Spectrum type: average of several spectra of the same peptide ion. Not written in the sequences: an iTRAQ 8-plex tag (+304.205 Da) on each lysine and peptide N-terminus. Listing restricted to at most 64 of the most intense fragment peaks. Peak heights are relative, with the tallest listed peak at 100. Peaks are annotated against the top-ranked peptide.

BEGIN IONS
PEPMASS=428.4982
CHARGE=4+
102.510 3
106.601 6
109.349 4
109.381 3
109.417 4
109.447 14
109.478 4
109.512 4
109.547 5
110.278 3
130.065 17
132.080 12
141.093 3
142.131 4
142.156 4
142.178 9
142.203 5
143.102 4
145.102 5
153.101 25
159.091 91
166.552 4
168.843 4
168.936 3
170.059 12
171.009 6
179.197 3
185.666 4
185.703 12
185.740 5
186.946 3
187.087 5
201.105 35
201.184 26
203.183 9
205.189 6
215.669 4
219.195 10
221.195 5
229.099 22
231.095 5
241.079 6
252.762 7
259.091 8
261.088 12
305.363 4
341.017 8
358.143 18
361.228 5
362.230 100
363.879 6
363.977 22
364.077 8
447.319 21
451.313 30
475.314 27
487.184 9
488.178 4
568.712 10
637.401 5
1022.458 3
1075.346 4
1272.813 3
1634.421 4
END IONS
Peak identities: 451.313 y1, 637.401 y2, 362.230 b1, 475.314 b2, 447.319 a2, 358.143 internal PME, 487.184 internal PMEE, 159.091 immonium W, 488.178 internal PMEE+i
Ranking:
  GIPMEELWK (very high)
Mods: only the fixed ones; Chemical formula: C65[13C]14H127N17[15N]2O20S; Monoisotopic mass: 1709.9636 Da; From protein: Small ribosomal subunit protein uS5c (rps5, P93014); Species: Arabidopsis thaliana

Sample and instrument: Species: Arabidopsis thaliana. Fragmentation | HCD.